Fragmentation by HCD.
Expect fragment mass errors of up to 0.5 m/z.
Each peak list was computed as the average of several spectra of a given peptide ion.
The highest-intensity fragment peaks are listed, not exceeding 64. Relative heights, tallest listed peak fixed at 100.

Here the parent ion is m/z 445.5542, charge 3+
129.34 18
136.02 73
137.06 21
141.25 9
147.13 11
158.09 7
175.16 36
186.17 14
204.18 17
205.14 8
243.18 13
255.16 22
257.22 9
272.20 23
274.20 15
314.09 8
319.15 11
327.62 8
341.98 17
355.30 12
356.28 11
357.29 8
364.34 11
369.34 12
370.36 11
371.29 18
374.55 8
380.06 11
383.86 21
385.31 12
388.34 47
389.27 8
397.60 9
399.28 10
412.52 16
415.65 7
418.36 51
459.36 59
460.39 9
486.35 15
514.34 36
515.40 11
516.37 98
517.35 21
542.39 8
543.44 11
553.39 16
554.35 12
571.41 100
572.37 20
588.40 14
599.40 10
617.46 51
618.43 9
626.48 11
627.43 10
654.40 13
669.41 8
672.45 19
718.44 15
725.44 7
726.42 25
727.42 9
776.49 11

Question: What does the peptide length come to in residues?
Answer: Residue count: 12.

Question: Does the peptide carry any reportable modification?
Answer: Yes (oxidation on M6).

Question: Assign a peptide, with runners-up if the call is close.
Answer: DRLEGM[Oxidation]TGANVR [high]

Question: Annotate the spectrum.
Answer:
- 571.41: b5
- 516.37: y5
- 459.36: y4
- 617.46: y6
- 388.34: y3
- 175.16: y1
- 514.34: b4
- 272.20: b2
- 255.16: b2-17
- 517.35: y5 isotope
- 572.37: b5 isotope
- 371.29: y3-17
- 553.39: b5-18
- 718.44: b6
- 274.20: y2
- 486.35: a4
- 385.31: b3
- 515.40: b4 isotope
- 257.22: y2-17
- 618.43: y6 isotope
- 460.39: y4 isotope
- 389.27: y3 isotope
- 158.09: y1-17